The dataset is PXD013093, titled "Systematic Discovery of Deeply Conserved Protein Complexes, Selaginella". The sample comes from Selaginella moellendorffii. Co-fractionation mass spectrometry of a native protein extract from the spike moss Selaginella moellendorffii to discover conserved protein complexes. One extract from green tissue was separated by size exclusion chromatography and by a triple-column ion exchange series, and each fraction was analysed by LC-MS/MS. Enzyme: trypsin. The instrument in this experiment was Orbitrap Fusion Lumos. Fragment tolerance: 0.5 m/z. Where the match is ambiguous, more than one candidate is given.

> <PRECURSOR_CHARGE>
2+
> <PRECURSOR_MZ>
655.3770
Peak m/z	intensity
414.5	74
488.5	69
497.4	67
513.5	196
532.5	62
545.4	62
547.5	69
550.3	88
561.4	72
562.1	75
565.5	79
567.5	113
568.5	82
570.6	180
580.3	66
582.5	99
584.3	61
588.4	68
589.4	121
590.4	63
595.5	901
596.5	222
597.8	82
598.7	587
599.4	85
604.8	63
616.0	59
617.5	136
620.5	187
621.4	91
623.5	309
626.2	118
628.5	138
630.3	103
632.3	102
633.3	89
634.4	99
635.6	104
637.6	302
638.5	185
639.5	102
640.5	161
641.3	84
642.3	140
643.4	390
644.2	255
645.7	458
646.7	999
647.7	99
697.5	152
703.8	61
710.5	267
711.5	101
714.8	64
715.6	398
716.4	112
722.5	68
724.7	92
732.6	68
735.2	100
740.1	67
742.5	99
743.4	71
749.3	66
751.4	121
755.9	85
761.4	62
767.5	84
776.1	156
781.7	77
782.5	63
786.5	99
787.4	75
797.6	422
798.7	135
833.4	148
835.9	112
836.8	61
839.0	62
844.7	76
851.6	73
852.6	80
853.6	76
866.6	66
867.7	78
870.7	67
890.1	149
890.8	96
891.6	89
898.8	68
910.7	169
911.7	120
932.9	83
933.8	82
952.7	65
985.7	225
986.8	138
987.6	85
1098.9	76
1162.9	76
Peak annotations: 595.5: y5, 710.5: y6, 797.6: y7, 910.7: y8, 570.6: y10++, 513.5: b5, 715.6: b7, 582.5: b6-H2O, 697.5: b7-H2O, 646.7: p-H2O++, 596.5: y5 13C, 711.5: y6 13C, 716.4: b7 13C, 798.7: y7 13C, 911.7: y8 13C
Matches:
* VATQLSDPPLLR | 90%
Mods: none | Calculated mass: 1308.7402 Da | Precursor error: -0.5 ppm | Bond coverage: 5 of 11